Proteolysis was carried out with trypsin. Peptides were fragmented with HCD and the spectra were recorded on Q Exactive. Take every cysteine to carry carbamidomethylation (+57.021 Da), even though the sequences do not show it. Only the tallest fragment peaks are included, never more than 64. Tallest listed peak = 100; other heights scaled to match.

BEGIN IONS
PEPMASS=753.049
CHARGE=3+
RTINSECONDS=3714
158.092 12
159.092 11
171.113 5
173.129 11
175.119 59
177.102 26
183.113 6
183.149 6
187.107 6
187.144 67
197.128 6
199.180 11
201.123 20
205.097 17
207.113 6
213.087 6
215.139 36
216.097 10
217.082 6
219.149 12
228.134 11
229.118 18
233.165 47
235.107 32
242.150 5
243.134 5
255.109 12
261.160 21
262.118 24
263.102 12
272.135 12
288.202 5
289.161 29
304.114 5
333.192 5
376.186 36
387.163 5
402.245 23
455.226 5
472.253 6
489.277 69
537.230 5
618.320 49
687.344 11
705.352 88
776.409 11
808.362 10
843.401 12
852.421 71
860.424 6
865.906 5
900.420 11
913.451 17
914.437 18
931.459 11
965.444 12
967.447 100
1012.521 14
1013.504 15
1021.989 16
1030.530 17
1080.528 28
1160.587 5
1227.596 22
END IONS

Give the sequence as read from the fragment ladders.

Charge 3+ and m/z 753.049 put the neutral mass of the precursor at 2256.125 Da.

y series | from C-terminus | start H2O + H+ (19.018):
y1 175.119: +156.101 = R
y2 289.161: +114.042 = N
y3 402.245: +113.084 = L/I
y4 489.277: +87.032 = S
y5 618.320: +129.043 = E
y6 705.352: +87.032 = S
y7 852.421: +147.069 = F
y8 967.447: +115.026 = D
y9 1080.528: +113.081 = L/I
y10 1227.596: +147.068 = F
Intact peptide (MH+) less the final y ion: 1029.54 = an unresolved gap

In the b series, reading runs from the N-terminus and begins at a proton (1.007):
b2 205.097: +204.090 = maybe F + G; order not shown
b3 262.118: +57.021 = G
b? 860.424: +598.306 = an unresolved gap
b? 931.459: +71.035 = A
b? 1030.530: +99.071 = V

Combined: {204.090}G{598.306}AVFLDFSESLNR. These steps give only the mass of each gap. Each L may be isoleucine.

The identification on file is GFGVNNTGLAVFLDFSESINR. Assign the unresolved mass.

204.090: GF, 204.090 by calculation
598.306: VNNTGL, 598.307 by calculation
Its calculated mass is 2256.117 Da, and the precursor gives 2256.125.

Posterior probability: 0.99
Assigned peaks:
158.092	y1-NH3
171.113	internal-GL
173.129	internal-SI-CO
175.119	y1
177.102	a2
183.113	internal-SI-H2O
201.123	internal-SI
205.097	b2
207.113	internal-FS-CO
216.097	internal-NT
217.082	internal-SE
228.134	internal-IN
229.118	internal-LD
233.165	internal-FL-CO
235.107	internal-FS
242.150	internal-GLA
261.160	internal-FL
262.118	b3
263.102	internal-DF
272.135	y2-NH3
289.161	y2
304.114	internal-SES
376.186	internal-FLD
387.163	internal-NNTG
402.245	y3
472.253	y4-NH3
489.277	y4
618.320	y5
687.344	y6-H2O
705.352	y6
843.401	b9-NH3
852.421	y7
860.424	b9
913.451	b10-H2O
914.437	b10-NH3
931.459	b10
967.447	y8
1012.521	b11-H2O
1013.504	b11-NH3
1030.530	b11
1080.528	y9
1227.596	y10